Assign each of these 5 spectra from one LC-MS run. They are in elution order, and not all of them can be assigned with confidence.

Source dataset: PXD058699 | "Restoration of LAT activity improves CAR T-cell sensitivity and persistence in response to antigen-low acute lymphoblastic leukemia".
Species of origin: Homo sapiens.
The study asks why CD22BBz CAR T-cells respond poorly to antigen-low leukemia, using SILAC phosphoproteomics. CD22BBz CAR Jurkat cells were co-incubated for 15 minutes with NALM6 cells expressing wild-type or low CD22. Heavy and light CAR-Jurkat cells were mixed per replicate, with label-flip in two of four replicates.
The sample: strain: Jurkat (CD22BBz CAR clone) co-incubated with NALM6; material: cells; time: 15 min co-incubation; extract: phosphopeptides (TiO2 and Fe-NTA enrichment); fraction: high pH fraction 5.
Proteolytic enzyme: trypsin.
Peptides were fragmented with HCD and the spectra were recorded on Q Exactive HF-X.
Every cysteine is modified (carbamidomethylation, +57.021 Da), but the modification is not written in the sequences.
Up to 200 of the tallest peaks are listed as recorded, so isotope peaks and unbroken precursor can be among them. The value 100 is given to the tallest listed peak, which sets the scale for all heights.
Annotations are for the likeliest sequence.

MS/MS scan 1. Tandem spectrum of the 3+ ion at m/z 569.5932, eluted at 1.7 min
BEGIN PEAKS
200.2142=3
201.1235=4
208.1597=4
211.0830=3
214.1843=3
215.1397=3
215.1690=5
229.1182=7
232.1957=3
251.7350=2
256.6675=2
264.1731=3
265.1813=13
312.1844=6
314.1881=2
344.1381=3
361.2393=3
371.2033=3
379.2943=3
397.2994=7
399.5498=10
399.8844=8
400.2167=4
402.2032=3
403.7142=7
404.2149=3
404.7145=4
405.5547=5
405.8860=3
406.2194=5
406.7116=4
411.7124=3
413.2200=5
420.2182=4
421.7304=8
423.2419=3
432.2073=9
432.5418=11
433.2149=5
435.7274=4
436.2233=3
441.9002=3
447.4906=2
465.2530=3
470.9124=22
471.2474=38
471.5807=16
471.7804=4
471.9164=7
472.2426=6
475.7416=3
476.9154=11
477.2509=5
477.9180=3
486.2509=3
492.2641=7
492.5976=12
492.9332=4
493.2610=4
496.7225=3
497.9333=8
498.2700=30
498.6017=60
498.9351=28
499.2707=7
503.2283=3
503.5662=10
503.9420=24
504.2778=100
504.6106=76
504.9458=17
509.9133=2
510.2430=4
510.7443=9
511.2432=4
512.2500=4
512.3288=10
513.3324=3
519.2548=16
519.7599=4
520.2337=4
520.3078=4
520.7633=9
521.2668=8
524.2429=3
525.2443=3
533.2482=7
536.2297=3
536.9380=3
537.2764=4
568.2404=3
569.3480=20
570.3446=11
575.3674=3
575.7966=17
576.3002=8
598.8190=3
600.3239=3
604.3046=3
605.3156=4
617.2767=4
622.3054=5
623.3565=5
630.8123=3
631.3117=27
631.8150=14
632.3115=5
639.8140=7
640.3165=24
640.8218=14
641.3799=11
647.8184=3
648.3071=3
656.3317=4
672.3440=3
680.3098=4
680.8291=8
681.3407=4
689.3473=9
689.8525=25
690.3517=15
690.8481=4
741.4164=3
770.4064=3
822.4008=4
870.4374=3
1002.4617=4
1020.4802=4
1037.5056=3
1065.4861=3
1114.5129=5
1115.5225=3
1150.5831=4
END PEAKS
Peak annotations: 208.1597 is y2, 265.1813 is y3, 397.2994 is y4, 512.3288 is y5, 256.6675 is y5++, 770.4064 is y7, 232.1957 is b2, 361.2393 is b3, 623.3565 is y6-H2O, 312.1844 is y6-H2O++, 420.2182 is y8-H3PO4++, 214.1843 is b2-H2O, 215.1690 is b2-NH3, 536.9380 is p-H3PO4+++, 513.3324 is y5 iso1, 537.2764 is p-H3PO4+++ iso1
Sequences that fit:
- K(+4.03)VELS(+79.97)ES(+79.97)EEDK(+4.03)GGK(+4.03): 0.90
PTMs: a SILAC label on K1, phosphorylation on S5, phosphorylation on S7, a SILAC label on K11 and a SILAC label on K14
Mass error: -1.4 ppm
Residues the ladder does not order: K1-V2, L4-S7, G13-K14

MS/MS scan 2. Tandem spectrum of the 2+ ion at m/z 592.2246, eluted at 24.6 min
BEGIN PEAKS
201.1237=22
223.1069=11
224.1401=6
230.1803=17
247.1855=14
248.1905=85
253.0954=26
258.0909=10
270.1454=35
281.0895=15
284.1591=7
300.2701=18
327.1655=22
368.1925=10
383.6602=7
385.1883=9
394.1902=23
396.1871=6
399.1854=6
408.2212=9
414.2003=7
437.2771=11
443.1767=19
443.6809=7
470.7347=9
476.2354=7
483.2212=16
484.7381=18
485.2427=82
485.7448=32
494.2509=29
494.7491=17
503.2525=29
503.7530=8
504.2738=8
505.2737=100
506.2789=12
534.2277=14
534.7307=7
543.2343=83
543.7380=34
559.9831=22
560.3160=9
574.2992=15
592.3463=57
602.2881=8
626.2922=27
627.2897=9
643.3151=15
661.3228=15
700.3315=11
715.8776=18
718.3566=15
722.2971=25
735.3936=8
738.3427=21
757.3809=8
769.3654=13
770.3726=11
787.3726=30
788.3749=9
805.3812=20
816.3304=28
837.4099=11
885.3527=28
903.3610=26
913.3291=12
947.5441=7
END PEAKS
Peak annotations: 248.1905 is y2, 408.2212 is y3, 505.2737 is y4, 816.3304 is y7, 903.3610 is y8, 281.0895 is b2, 230.1803 is y2-H2O, 574.2992 is y5-H3PO4, 661.3228 is y6-H3PO4, 805.3812 is y8-H3PO4, 885.3527 is y8-H2O, 443.1767 is y8-H2O++, 270.1454 is b3-H3PO4, 327.1655 is b4-H3PO4, 414.2003 is b5-H3PO4, 253.0954 is a2, 543.2343 is p-H3PO4++, 201.1237 is int LS, 258.0909 is int PC, 443.6809 is y8-H2O++ iso1, 506.2789 is y4 iso1, 543.7380 is p-H3PO4++ iso1
Sequences that fit:
- S(+79.97)LSGSS(+79.97)PCPK(+4.03): 0.85
- SLS(+79.97)GSS(+79.97)PCPK(+4.03): 0.15
These differ only in where the modification sits.
PTMs: phosphorylation on S1, phosphorylation on S6 and a SILAC label on K10
Mass error: +1.3 ppm
Residues the ladder does not order: S1-L2, G4-S6, P9-K10

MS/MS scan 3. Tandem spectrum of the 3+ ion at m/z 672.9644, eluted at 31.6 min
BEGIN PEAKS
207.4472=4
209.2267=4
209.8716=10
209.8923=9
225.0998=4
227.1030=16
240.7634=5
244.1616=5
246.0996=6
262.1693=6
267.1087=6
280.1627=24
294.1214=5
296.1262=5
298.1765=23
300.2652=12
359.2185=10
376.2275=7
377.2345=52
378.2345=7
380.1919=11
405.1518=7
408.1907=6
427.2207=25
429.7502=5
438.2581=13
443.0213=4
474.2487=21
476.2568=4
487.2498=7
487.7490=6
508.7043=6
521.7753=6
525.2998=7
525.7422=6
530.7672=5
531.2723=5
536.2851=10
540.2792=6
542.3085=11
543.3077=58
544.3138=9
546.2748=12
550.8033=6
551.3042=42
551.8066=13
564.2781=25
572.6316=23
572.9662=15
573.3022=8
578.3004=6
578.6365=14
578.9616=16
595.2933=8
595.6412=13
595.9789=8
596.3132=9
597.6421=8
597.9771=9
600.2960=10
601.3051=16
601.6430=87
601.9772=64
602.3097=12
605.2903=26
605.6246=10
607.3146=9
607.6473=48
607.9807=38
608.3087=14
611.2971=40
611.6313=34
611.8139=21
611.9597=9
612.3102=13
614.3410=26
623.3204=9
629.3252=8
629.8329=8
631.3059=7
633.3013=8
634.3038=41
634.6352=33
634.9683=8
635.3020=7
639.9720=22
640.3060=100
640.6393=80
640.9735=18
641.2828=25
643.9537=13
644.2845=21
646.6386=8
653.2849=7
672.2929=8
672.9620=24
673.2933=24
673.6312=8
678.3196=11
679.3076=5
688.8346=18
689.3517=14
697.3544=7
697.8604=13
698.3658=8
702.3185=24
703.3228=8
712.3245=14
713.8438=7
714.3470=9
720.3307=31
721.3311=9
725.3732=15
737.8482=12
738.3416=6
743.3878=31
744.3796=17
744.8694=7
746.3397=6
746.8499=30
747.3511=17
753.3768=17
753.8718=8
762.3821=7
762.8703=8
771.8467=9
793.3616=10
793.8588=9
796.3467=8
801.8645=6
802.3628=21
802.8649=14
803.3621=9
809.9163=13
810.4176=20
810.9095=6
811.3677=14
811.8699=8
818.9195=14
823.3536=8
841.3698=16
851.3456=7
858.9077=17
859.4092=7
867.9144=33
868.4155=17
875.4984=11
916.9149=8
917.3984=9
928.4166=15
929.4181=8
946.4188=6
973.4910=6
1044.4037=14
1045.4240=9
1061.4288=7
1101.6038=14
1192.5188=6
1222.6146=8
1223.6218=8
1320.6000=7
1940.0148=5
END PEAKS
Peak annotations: 377.2345 is y3, 641.2828 is y5, 712.3245 is y6, 841.3698 is y7, 973.4910 is y8, 487.2498 is y8++, 600.2960 is y10++, 916.9149 is y15++, 643.9537 is y16+++, 298.1765 is b3, 427.2207 is b4, 564.2781 is b5, 1044.4037 is b9, 653.2849 is b11++, 262.1693 is y2-H2O, 359.2185 is y3-H2O, 543.3077 is y5-H3PO4, 614.3410 is y6-H3PO4, 743.3878 is y7-H3PO4, 823.3536 is y7-H2O, 875.4984 is y8-H3PO4, 438.2581 is y8-H3PO4++, 1101.6038 is y10-H3PO4, 551.3042 is y10-H3PO4++, 678.3196 is y12-H3PO4++, 746.8499 is y13-H3PO4++, 811.3677 is y14-H3PO4++, 851.3456 is y14-H2O++, 867.9144 is y15-H3PO4++, 280.1627 is b3-H2O, 546.2748 is b5-H2O, 633.3013 is b6-H2O, 720.3307 is b7-H3PO4, 946.4188 is b9-H3PO4, 644.2845 is b11-H2O++, 771.8467 is b14-H3PO4++, 536.2851 is a5, 640.3060 is p-H3PO4+++, 225.0998 is int HS, 227.1030 is int PE, 267.1087 is int EH, 380.1919 is int LEH, 378.2345 is y3 iso1, 487.7490 is y8++ iso1, 544.3138 is y5-H3PO4 iso1, 551.8066 is y10-H3PO4++ iso1, 640.6393 is p-H3PO4+++ iso1, 640.9735 is p-H3PO4+++ iso2, 721.3311 is b7-H3PO4 iso1, 747.3511 is y13-H3PO4++ iso1, 811.8699 is y14-H3PO4++ iso1, 868.4155 is y15-H3PO4++ iso1
Sequences that fit:
- SPLEHSS(+79.97)PEK(+4.03)EAPS(+79.97)PEK(+4.03): 0.75
- SPLEHS(+79.97)SPEK(+4.03)EAPS(+79.97)PEK(+4.03): 0.25
These differ only in where the modification sits.

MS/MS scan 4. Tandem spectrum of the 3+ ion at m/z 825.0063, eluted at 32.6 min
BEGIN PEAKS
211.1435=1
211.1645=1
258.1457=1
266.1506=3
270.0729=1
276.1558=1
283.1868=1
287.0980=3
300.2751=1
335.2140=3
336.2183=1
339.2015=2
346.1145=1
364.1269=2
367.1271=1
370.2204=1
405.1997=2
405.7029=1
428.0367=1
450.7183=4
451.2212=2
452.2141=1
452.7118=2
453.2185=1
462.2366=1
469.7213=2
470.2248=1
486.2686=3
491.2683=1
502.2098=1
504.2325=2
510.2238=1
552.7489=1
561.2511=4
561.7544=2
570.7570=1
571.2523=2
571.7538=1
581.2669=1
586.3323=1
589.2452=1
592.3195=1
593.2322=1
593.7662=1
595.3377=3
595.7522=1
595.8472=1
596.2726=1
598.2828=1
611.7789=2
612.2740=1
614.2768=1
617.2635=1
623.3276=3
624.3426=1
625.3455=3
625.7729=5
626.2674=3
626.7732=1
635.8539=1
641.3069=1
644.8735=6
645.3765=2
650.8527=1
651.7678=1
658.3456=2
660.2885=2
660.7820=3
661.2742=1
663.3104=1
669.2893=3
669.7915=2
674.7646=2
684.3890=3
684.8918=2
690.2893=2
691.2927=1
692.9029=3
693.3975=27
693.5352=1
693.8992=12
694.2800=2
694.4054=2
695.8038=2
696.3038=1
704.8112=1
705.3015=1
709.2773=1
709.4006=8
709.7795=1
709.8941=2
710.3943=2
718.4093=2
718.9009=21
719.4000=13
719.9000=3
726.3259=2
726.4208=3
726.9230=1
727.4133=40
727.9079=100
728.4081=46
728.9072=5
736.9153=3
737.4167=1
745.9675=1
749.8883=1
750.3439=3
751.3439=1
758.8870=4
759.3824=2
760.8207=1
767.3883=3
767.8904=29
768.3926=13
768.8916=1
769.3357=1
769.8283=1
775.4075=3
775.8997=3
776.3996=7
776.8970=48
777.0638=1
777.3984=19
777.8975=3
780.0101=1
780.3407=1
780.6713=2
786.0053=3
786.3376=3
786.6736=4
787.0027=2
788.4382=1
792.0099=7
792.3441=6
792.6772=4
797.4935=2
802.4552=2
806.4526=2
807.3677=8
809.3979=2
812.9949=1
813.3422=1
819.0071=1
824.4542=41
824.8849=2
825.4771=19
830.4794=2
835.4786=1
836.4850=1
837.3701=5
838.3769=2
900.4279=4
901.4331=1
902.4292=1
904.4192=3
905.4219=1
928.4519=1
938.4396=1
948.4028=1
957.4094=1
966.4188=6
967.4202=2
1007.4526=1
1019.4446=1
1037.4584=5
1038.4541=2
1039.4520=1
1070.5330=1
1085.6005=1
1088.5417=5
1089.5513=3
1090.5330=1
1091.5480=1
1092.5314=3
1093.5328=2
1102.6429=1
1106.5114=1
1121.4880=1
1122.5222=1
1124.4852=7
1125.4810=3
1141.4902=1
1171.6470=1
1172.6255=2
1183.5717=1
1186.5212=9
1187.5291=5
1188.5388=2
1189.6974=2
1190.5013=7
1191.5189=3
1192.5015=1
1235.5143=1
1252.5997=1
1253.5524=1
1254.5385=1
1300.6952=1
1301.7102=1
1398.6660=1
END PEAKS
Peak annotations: 276.1558 is y2, 462.2366 is y3, 663.3104 is y5, 750.3439 is y6, 837.3701 is y7, 966.4188 is y8, 1037.4584 is y9, 1124.4852 is y10, 486.2686 is b4, 623.3276 is b5, 809.3979 is b7, 405.1997 is b7++, 938.4396 is b8, 469.7213 is b8++, 674.7646 is b11++, 258.1457 is y2-H2O, 948.4028 is y8-H2O, 1019.4446 is y9-H2O, 510.2238 is y9-H2O++, 1235.5143 is y11-H2O, 1007.4526 is b9-H3PO4, 504.2325 is b9-H3PO4++, 561.2511 is b10-H3PO4++, 625.7729 is b11-H3PO4++, 669.2893 is b12-H3PO4++, 709.2773 is b12-H2O++, 704.8112 is b13-H3PO4++, 769.3357 is b14-H3PO4++, 792.0099 is p-H3PO4+++, 405.7029 is b7++ iso1, 470.2248 is b8++ iso1, 561.7544 is b10-H3PO4++ iso1, 669.7915 is b12-H3PO4++ iso1, 709.7795 is b12-H2O++ iso1, 751.3439 is y6 iso1, 792.3441 is p-H3PO4+++ iso1, 792.6772 is p-H3PO4+++ iso2, 838.3769 is y7 iso1, 967.4202 is y8 iso1, 1038.4541 is y9 iso1, 1039.4520 is y9 iso2, 1125.4810 is y10 iso1
Sequences that fit:
- TRLDHGEES(+79.97)NESAESSSNWEK with an M+1 precursor: 0.90
PTMs: phosphorylation on S9
Residues the ladder does not order: T1-D4, G6-E7, S9-E11, S17-N18, E20-K21

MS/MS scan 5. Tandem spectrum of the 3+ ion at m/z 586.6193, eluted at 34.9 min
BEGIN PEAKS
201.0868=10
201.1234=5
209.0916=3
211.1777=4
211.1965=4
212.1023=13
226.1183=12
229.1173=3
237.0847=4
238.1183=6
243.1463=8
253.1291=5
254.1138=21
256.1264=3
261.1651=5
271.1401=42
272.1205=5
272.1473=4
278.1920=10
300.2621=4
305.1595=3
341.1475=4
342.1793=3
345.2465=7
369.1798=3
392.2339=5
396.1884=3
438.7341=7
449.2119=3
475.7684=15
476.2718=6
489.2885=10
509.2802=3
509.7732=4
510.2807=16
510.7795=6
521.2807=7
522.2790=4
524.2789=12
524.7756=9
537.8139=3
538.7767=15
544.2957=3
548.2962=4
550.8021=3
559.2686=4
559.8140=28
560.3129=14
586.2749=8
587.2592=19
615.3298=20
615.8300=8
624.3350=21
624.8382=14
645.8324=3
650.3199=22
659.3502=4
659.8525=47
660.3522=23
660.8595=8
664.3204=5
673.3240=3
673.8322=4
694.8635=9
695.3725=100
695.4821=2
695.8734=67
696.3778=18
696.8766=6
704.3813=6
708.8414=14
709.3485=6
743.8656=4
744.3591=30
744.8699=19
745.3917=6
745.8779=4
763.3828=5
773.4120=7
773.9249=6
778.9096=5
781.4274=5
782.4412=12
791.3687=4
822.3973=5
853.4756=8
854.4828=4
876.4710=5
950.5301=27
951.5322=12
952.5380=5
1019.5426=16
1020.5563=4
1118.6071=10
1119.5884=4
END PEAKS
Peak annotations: 278.1920 is y2, 392.2339 is y3, 521.2807 is y4, 650.3199 is y5, 782.4412 is y6, 853.4756 is y7, 950.5301 is y8, 475.7684 is y8++, 559.2686 is y9++, 673.3240 is y11++, 708.8414 is y12++, 744.3591 is y13++, 271.1401 is b3, 342.1793 is b4, 261.1651 is y2-NH3, 1019.5426 is y9-H3PO4, 510.2807 is y9-H3PO4++, 559.8140 is y10-H3PO4++, 624.3350 is y11-H3PO4++, 664.3204 is y11-H2O++, 659.8525 is y12-H3PO4++, 695.3725 is y13-H3PO4++, 773.4120 is y15-H3PO4++, 253.1291 is b3-H2O, 254.1138 is b3-NH3, 396.1884 is b5-NH3, 243.1463 is a3, 201.0868 is int AE, 201.1234 is int EV-CO, 212.1023 is int NP, 229.1173 is int EV, 341.1475 is int ENP, 476.2718 is y8++ iso1, 510.7795 is y9-H3PO4++ iso1, 522.2790 is y4 iso1, 560.3129 is y10-H3PO4++ iso1, 624.8382 is y11-H3PO4++ iso1, 660.3522 is y12-H3PO4++ iso1, 660.8595 is y12-H3PO4++ iso2, 695.8734 is y13-H3PO4++ iso1, 696.3778 is y13-H3PO4++ iso2, 696.8766 is y13-H3PO4++ iso3, 709.3485 is y12++ iso1, 854.4828 is y7 iso1, 951.5322 is y8 iso1, 952.5380 is y8 iso2
Sequences that fit:
- NGVAAEVS(+79.97)PAK(+4.03)EENPR(+6.02): 0.99
PTMs: phosphorylation on S8, a SILAC label on K11 and a heavy SILAC label on R16
Mass error: -1.7 ppm
Residues the ladder does not order: N1-V3, E6-V7, P15-R16